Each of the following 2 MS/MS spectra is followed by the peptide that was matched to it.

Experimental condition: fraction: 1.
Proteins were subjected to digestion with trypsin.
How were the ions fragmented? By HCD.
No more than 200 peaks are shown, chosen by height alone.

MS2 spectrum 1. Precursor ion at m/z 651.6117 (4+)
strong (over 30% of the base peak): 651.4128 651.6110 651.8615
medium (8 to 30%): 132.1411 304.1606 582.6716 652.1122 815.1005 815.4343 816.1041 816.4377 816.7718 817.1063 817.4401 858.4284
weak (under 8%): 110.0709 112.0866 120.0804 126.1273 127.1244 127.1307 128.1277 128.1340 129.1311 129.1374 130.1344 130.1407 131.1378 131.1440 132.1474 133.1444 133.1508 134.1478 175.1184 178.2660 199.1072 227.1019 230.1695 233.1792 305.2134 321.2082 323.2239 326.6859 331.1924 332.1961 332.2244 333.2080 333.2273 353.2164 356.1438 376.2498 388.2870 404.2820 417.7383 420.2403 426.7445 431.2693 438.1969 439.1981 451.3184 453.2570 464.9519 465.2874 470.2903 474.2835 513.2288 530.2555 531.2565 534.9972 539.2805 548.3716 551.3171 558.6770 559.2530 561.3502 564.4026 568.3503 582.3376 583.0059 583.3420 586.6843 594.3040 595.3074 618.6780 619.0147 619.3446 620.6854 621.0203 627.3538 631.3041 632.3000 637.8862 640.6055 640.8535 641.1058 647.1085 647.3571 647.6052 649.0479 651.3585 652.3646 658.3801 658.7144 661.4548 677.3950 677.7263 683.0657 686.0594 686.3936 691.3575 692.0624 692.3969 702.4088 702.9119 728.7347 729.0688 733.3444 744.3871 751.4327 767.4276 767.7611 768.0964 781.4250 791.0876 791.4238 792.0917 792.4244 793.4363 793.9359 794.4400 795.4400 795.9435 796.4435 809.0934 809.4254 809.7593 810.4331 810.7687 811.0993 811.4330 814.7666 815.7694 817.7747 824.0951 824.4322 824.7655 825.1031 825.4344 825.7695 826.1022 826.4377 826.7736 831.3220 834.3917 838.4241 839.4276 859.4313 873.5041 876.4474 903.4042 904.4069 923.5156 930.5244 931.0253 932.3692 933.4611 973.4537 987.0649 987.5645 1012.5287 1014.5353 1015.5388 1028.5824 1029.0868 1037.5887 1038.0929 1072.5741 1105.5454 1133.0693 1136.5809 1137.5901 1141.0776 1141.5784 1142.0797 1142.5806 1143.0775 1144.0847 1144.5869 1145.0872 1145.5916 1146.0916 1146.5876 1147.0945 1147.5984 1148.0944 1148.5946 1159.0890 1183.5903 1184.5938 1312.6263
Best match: (tmtpro)-DK(tmtpro)SPVREPIDNLTPEER, 99%
Mods: a TMTpro tag on the N-terminus and a TMTpro tag on K2; Formula: C100[13C]14H189N27[15N]4O37; Precursor mass error: -1.3 ppm; Neutral mass: 2602.418 Da; Stretches of unproven order: P4-V5, P8-I9, P14-E15
Fragment assignments:
- 112.0866: R-NH3 immonium
- 126.1273: reporter ion
- 127.1244: reporter ion
- 127.1307: reporter ion
- 128.1277: reporter ion
- 128.1340: reporter ion
- 129.1311: reporter ion
- 129.1374: reporter ion
- 130.1344: reporter ion
- 130.1407: reporter ion
- 131.1378: reporter ion
- 131.1440: reporter ion
- 132.1411: reporter ion
- 132.1474: reporter ion
- 133.1444: reporter ion
- 133.1508: reporter ion
- 134.1478: reporter ion
- 175.1184: y1
- 199.1072: internal-TP
- 227.1019: internal-EP
- 304.1606: y2
- 305.2134: cleaved tag
- 356.1438: internal-PEE
- 420.2403: b1
- 431.2693: b6+++
- 470.2903: b3++
- 474.2835: b7+++
- 513.2288: y4-NH3
- 530.2555: y4
- 531.2565: y4 isotope
- 568.3503: b5++
- 582.6716: b10+++
- 583.0059: b10+++ isotope
- 583.3420: b10+++ 2nd isotope
- 620.6854: b11+++
- 621.0203: b11+++ isotope
- 631.3041: y5
- 637.8862: b6-NH3++
- 647.1085: p-H2O++++
- 647.3571: p-NH3++++
- 647.6052: p-NH3++++ isotope
- 651.6110: p++++
- 651.8615: p++++ isotope
- 652.1122: p++++ 2nd isotope
- 652.3646: p++++ 3rd isotope
- 658.3801: b12+++
- 658.7144: b12+++ isotope
- 692.0624: b13+++
- 692.3969: b13+++ isotope
- 702.4088: b7-NH3++
- 702.9119: b7-NH3++ isotope
- 728.7347: y16+++
- 729.0688: y16+++ isotope
- 744.3871: y6
- 767.4276: b15+++
- 767.7611: b15+++ isotope
- 768.0964: b15+++ 2nd isotope
- 858.4284: y7
- 859.4313: y7 isotope
- 873.5041: b10++
- 876.4474: y15++
- 930.5244: b11++
- 931.0253: b11++ isotope
- 973.4537: y8
- 987.0649: b12++
- 987.5645: b12++ isotope
- 1028.5824: b13-H2O++
- 1029.0868: b13-H2O++ isotope
- 1037.5887: b13++
- 1038.0929: b13++ isotope
- 1183.5903: y10
- 1184.5938: y10 isotope
- 1312.6263: y11

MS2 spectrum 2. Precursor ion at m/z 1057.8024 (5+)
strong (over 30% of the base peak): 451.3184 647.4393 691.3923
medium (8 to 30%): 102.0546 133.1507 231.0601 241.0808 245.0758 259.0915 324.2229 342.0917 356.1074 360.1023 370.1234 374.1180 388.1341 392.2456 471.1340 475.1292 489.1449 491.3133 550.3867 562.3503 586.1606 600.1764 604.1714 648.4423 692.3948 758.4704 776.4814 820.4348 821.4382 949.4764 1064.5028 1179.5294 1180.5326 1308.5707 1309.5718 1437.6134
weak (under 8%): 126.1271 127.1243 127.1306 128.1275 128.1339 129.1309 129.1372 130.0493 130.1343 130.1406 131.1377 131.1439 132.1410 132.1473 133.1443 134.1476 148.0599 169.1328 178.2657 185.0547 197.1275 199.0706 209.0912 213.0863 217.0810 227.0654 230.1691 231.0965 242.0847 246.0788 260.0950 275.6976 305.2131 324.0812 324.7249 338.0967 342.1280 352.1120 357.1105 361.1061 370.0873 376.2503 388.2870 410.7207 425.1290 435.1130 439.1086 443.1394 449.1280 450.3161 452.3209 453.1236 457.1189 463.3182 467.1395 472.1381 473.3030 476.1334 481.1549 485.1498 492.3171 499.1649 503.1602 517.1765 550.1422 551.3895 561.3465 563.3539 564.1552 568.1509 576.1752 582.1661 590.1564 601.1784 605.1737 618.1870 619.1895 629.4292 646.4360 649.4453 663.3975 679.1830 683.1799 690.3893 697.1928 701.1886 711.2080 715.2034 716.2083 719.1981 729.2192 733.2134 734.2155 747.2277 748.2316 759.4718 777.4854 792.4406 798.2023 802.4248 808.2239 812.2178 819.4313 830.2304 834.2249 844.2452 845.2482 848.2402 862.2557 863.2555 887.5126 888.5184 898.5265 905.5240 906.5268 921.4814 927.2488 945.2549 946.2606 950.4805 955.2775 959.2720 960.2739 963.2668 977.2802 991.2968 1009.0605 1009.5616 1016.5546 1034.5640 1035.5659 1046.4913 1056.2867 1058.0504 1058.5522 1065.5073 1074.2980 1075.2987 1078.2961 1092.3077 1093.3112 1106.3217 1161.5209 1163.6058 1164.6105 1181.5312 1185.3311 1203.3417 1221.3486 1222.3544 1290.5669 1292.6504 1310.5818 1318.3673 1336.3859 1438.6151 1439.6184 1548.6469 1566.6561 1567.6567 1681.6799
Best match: (tmtpro)-SVAEEEDDEEEDEDDEDEDDEEEDDEDDDEEEEEEEPVK(tmtpro), 99%
Mods: a TMTpro tag on the N-terminus and a TMTpro tag on K39; Formula: C195[13C]14H304N42[15N]4O113; Precursor mass error: -1.0 ppm; Neutral mass: 5283.976 Da; Stretches of unproven order: E13-E31
Fragment assignments:
- 102.0546: E immonium
- 126.1271: reporter ion
- 127.1243: reporter ion
- 127.1306: reporter ion
- 128.1275: reporter ion
- 128.1339: reporter ion
- 129.1309: reporter ion
- 129.1372: reporter ion
- 130.1343: reporter ion
- 130.1406: reporter ion
- 131.1377: reporter ion
- 131.1439: reporter ion
- 132.1410: reporter ion
- 132.1473: reporter ion
- 133.1443: reporter ion
- 133.1507: reporter ion
- 134.1476: reporter ion
- 169.1328: internal-PV-CO
- 197.1275: internal-PV
- 217.0810: internal-ED-CO
- 227.0654: internal-ED-H2O
- 231.0601: internal-DD
- 231.0965: internal-EE-CO
- 241.0808: internal-EE-H2O
- 242.0847: internal-EE-H2O isotope
- 245.0758: internal-ED
- 246.0788: internal-ED isotope
- 259.0915: internal-EE
- 260.0950: internal-EE isotope
- 275.6976: y2++
- 305.2131: cleaved tag
- 324.2229: y3++
- 324.7249: y3++ isotope
- 342.0917: internal-EDD-H2O
- 356.1074: internal-EED-H2O
- 357.1105: internal-EED-H2O isotope
- 360.1023: internal-EDD
- 361.1061: internal-EDD isotope
- 370.1234: internal-EEE-H2O
- 374.1180: internal-EED
- 388.1341: internal-EEE
- 392.2456: b1
- 451.3184: y1
- 452.3209: y1 isotope
- 463.3182: a2
- 473.3030: b2-H2O
- 475.1292: internal-DEDD
- 476.1334: internal-DEDD isotope
- 489.1449: internal-EEDD
- 491.3133: b2
- 492.3171: b2 isotope
- 503.1602: internal-EEED
- 517.1765: internal-EEEE
- 550.3867: y2
- 551.3895: y2 isotope
- 562.3503: b3
- 563.3539: b3 isotope
- 629.4292: y3-H2O
- 647.4393: y3
- 648.4423: y3 isotope
- 649.4453: y3 2nd isotope
- 663.3975: a4
- 691.3923: b4
- 692.3948: b4 isotope
- 758.4704: y4-H2O
- 759.4718: y4-H2O isotope
- 776.4814: y4
- 777.4854: y4 isotope
- 792.4406: a5
- 802.4248: b5-H2O
- 820.4348: b5
- 821.4382: b5 isotope
- 887.5126: y5-H2O
- 888.5184: y5-H2O isotope
- 905.5240: y5
- 906.5268: y5 isotope
- 921.4814: a6
- 949.4764: b6
- 950.4805: b6 isotope
- 1016.5546: y6-H2O
- 1034.5640: y6
- 1035.5659: y6 isotope
- 1046.4913: b7-H2O
- 1064.5028: b7
- 1065.5073: b7 isotope
- 1161.5209: b8-H2O
- 1163.6058: y7
- 1164.6105: y7 isotope
- 1179.5294: b8
- 1180.5326: b8 isotope
- 1181.5312: b8 2nd isotope
- 1290.5669: b9-H2O
- 1292.6504: y8
- 1308.5707: b9
- 1309.5718: b9 isotope
- 1310.5818: b9 2nd isotope
- 1437.6134: b10
- 1438.6151: b10 isotope
- 1439.6184: b10 2nd isotope
- 1548.6469: b11-H2O
- 1566.6561: b11
- 1567.6567: b11 isotope
- 1681.6799: b12